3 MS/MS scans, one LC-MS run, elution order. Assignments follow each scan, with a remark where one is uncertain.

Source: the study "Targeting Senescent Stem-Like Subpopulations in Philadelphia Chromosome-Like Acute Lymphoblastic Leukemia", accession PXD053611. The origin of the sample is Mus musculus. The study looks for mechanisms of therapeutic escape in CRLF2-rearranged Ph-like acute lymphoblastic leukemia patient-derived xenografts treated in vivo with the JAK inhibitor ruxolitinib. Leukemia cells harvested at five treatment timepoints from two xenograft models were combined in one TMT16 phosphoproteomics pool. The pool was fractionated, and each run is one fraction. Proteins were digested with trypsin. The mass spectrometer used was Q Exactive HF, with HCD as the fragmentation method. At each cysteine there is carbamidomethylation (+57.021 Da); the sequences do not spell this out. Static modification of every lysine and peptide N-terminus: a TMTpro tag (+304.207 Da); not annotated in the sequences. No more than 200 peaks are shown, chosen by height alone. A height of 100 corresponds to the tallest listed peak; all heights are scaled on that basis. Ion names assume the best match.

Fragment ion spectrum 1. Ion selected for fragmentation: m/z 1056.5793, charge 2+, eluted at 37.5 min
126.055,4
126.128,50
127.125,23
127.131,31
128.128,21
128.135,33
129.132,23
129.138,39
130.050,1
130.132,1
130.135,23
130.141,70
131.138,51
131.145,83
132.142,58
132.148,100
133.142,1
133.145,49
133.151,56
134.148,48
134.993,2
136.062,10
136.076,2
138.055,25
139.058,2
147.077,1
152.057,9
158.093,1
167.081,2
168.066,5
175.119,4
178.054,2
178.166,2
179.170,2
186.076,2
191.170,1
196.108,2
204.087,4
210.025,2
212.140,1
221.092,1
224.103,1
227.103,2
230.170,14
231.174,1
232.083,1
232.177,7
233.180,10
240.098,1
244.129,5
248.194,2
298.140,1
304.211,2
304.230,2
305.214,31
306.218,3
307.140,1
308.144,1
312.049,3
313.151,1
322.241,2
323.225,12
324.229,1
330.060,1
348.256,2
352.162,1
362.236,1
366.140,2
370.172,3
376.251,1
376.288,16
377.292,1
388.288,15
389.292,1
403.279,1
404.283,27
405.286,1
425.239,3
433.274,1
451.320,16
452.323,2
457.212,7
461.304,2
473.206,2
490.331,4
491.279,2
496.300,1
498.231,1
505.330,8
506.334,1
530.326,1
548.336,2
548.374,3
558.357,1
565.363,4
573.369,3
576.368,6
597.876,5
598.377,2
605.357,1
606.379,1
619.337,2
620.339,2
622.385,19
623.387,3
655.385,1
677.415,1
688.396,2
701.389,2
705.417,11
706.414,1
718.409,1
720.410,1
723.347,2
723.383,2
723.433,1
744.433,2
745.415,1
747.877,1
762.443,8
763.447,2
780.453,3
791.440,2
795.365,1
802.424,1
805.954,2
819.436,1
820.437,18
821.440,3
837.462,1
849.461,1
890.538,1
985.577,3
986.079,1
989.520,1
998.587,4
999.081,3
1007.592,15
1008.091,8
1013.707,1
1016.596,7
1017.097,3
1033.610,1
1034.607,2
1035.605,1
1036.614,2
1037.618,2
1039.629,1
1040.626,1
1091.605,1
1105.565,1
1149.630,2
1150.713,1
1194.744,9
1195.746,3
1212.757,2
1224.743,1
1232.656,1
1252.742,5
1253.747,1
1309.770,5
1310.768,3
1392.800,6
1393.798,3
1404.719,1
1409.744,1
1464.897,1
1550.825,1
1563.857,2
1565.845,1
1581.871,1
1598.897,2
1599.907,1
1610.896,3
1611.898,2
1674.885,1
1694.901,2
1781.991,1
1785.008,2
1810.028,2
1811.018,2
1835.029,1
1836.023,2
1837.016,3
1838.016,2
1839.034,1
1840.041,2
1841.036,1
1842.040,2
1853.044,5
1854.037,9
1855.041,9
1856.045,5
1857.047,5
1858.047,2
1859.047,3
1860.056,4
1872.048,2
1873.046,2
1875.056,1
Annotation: 451.320 = y1 +K | 565.363 = y2 +N | 622.385 = y3 +G | 404.283 = b1 +V | 505.330 = b2 +T | 576.368 = b3 +A | 705.417 = b4 +E | 820.437 = b5 +D | 1252.742 = b6 +K | 1309.770 = b7 +G | 655.385 = b7(2+) | 548.336 = y2-NH3 | 605.357 = y3-NH3 | 762.443 = y5-H3PO4 | 1194.744 = y6-H3PO4 | 597.876 = y6-H3PO4(2+) | 1610.896 = y10-H3PO4 | 805.954 = y10-H3PO4(2+) | 558.357 = b3-H2O | 802.424 = b5-H2O | 1392.800 = b8-H3PO4 | 1563.857 = b10-H3PO4 | 376.288 = a1 | 548.374 = a3 | 677.415 = a4 | 1224.743 = a6 | 1007.592 = prec-H3PO4(2+) | 305.214 = tag ion | 126.128 = reporter | 127.125 = reporter | 127.131 = reporter | 128.128 = reporter | 128.135 = reporter | 129.132 = reporter | 129.138 = reporter | 130.132 = reporter | 130.135 = reporter | 130.141 = reporter | 131.138 = reporter | 131.145 = reporter | 132.142 = reporter | 132.148 = reporter | 133.142 = reporter | 133.145 = reporter | 133.151 = reporter | 134.148 = reporter | 306.218 = tag ion 13C | 377.292 = a1 13C | 405.286 = b1 13C | 452.323 = y1 13C | 506.334 = b2 13C | 598.377 = y6-H3PO4(2+) 13C | 623.387 = y3 13C | 706.414 = b4 13C | 763.447 = y5-H3PO4 13C | 821.440 = b5 13C | 1008.091 = prec-H3PO4(2+) 13C | 1195.746 = y6-H3PO4 13C | 1253.747 = b6 13C | 1310.768 = b7 13C | 1393.798 = b8-H3PO4 13C | 1611.898 = y10-H3PO4 13C
Possible peptides: {"VTAEDKGT[+79.9663]GNK": "99%"}
Calculated monoisotopic mass: 2111.1445 Da
Bonds covered: 10 of 10
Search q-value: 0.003
Taxon: Mus musculus
Stretches of unproven order: none

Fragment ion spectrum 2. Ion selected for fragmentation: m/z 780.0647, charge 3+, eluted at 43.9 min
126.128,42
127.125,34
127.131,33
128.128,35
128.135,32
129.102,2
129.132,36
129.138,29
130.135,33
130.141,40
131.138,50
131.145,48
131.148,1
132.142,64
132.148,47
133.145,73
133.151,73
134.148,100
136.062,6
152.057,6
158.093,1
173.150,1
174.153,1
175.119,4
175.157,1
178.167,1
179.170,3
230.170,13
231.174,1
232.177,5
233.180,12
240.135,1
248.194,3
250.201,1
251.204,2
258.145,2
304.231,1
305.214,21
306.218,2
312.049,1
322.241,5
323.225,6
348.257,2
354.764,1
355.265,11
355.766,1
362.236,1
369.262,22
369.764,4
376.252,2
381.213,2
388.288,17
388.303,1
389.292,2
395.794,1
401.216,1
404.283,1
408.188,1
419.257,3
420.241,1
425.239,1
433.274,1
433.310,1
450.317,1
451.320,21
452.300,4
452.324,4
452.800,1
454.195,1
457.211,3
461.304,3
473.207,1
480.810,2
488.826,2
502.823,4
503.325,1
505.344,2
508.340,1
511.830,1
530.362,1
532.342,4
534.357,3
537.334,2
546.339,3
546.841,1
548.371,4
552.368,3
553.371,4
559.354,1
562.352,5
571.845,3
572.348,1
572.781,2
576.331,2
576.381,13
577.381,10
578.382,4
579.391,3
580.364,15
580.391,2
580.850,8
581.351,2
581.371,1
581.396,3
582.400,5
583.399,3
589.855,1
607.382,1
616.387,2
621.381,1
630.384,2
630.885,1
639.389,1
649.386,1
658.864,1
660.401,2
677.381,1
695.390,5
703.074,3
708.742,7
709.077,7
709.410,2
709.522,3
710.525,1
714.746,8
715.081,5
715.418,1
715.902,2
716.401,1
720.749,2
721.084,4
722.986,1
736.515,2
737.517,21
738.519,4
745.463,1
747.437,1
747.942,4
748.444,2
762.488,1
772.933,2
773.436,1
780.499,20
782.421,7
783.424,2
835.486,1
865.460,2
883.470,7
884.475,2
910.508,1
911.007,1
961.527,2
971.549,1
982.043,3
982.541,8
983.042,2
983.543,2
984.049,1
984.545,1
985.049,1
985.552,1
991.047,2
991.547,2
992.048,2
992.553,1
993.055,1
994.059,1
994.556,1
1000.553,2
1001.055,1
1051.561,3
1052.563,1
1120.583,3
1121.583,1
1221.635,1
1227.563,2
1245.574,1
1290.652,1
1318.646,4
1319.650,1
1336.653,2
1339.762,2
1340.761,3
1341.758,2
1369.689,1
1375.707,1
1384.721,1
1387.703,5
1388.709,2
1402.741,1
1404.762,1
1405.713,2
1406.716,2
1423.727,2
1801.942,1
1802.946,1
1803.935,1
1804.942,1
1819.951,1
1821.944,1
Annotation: 451.320 = y1 +K | 580.364 = y2 +E | 695.390 = y3 +D | 782.421 = y4 +S | 883.470 = y5 +T | 982.541 = y6 +V | 737.517 = b1 +K | 369.262 = b1(2+) | 433.310 = y1-H2O | 562.352 = y2-H2O | 677.381 = y3-H2O | 865.460 = y5-H2O | 1051.561 = y7-H3PO4 | 452.300 = b3-H3PO4(2+) | 502.823 = b4-H3PO4(2+) | 546.339 = b5-H3PO4(2+) | 709.522 = a1 | 305.214 = tag ion | 126.128 = reporter | 127.125 = reporter | 127.131 = reporter | 128.128 = reporter | 128.135 = reporter | 129.132 = reporter | 129.138 = reporter | 130.135 = reporter | 130.141 = reporter | 131.138 = reporter | 131.145 = reporter | 131.148 = reporter | 132.142 = reporter | 132.148 = reporter | 133.145 = reporter | 133.151 = reporter | 134.148 = reporter | 306.218 = tag ion 13C | 369.764 = b1(2+) 13C | 452.324 = y1 13C | 452.800 = b3-H3PO4(2+) 13C | 503.325 = b4-H3PO4(2+) 13C | 546.841 = b5-H3PO4(2+) 13C | 710.525 = a1 13C | 738.519 = b1 13C | 783.424 = y4 13C | 884.475 = y5 13C | 983.543 = y6 13C | 984.545 = y6 13C2 | 985.552 = y6 13C3 | 1052.563 = y7-H3PO4 13C
Possible peptides: {"KPS[+79.9663]TSS[+79.9663]VTSDEK": "25%", "KPSTS[+79.9663]S[+79.9663]VTSDEK": "15%", "KPST[+79.9663]SS[+79.9663]VTSDEK": "15%", "KPS[+79.9663]TSSVT[+79.9663]SDEK": "15%"}
These differ only in where the modification sits.

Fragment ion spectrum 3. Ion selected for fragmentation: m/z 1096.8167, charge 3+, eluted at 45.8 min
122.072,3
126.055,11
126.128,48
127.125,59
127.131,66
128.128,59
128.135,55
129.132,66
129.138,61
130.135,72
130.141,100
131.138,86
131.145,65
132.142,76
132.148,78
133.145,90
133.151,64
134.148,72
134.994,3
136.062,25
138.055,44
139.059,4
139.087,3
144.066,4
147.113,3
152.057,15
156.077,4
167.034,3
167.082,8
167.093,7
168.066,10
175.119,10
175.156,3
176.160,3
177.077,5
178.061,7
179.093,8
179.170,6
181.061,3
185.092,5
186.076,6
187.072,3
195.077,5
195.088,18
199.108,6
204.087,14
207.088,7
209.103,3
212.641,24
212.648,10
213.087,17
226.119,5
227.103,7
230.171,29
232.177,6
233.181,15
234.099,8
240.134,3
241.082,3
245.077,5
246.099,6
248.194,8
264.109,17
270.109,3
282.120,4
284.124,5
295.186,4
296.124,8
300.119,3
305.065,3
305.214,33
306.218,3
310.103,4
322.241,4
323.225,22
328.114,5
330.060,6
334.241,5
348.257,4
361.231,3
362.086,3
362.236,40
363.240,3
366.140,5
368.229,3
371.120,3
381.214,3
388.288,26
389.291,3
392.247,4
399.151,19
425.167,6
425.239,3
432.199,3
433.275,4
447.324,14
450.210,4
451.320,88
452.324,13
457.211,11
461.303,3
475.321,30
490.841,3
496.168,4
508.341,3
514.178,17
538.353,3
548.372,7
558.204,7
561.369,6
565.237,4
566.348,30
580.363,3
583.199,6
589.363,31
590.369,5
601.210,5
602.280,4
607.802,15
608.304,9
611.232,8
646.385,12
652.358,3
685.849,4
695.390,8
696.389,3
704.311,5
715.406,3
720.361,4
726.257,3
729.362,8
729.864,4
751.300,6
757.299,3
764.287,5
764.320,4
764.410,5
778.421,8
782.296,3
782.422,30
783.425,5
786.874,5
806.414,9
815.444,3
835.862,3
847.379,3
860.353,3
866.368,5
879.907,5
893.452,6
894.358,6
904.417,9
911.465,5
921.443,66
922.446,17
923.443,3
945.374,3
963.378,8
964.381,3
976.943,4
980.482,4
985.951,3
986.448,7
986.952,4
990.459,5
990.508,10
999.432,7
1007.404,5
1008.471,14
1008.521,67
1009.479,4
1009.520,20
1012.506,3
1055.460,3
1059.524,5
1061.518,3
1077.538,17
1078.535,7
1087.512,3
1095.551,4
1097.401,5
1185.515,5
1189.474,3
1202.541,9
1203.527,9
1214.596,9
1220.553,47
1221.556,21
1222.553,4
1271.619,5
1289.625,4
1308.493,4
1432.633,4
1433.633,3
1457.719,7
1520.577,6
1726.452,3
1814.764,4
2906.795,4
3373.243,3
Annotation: 451.320 = y1 +K | 566.348 = y2 +D | 695.390 = y3 +E | 782.422 = y4 +S | 911.465 = y5 +E | 1008.521 = y6 +P | 835.862 = y12(2+) | 362.236 = b1 +G | 475.321 = b2 +L | 589.363 = b3 +N | 646.385 = b4 +G | 806.414 = b5 +C | 921.443 = b6 +D | 1008.471 = b7 +S | 1220.553 = b9 +PD | 1432.633 = b11 +PD | 1189.474 = b20(2+) | 764.410 = y4-H2O | 893.452 = y5-H2O | 990.508 = y6-H2O | 1077.538 = y7-H3PO4 | 1214.596 = y8-H3PO4 | 607.802 = y8-H3PO4(2+) | 1271.619 = y9-H3PO4 | 685.849 = y10-H3PO4(2+) | 1457.719 = y11-H3PO4 | 729.362 = y11-H3PO4(2+) | 786.874 = y12-H3PO4(2+) | 879.907 = y14-H3PO4(2+) | 985.951 = y16-H3PO4(2+) | 904.417 = b6-NH3 | 990.459 = b7-H2O | 1087.512 = b8-H2O | 1202.541 = b9-H2O | 1203.527 = b9-NH3 | 334.241 = a1 | 447.324 = a2 | 561.369 = a3 | 778.421 = a5 | 980.482 = a7 | 167.082 = internal SP-H2O | 167.093 = internal GH-CO | 185.092 = internal SP | 187.072 = internal DA | 195.088 = internal GH | 199.108 = internal PE-CO | 213.087 = internal PD | 227.103 = internal PE | 245.077 = internal ED | 284.124 = internal PDA | 300.119 = internal DSP | 305.065 = internal HS[+79.9663] | 328.114 = internal DPD | 362.086 = internal GHS[+79.9663] | 399.151 = internal DPDA | 425.167 = internal PDPD | 514.178 = internal PDADD | 558.204 = internal PESED | 601.210 = internal PDADDS | 611.232 = internal PDPDAD | 305.214 = tag ion | 126.128 = reporter | 127.125 = reporter | 127.131 = reporter | 128.128 = reporter | 128.135 = reporter | 129.132 = reporter | 129.138 = reporter | 130.135 = reporter | 130.141 = reporter | 131.138 = reporter | 131.145 = reporter | 132.142 = reporter | 132.148 = reporter | 133.145 = reporter | 133.151 = reporter | 134.148 = reporter | 306.218 = tag ion 13C | 363.240 = b1 13C | 452.324 = y1 13C | 590.369 = b3 13C | 608.304 = y8-H3PO4(2+) 13C | 696.389 = y3 13C | 729.864 = y11-H3PO4(2+) 13C | 783.425 = y4 13C | 922.446 = b6 13C | 923.443 = b6 13C2 | 1009.479 = b7 13C | 1009.520 = y6 13C | 1078.535 = y7-H3PO4 13C | 1221.556 = b9 13C | 1222.553 = b9 13C2 | 1433.633 = b11 13C
Possible peptides: {"GLNGCDSPDPDADDSVGHS[+79.9663]PESEDK": "90%"}
Calculated monoisotopic mass: 3287.4059 Da
Bonds covered: 16 of 24
Taxon: Mus musculus
Stretches of unproven order: P8-D9, P10-D11, A12-D13, D14-S19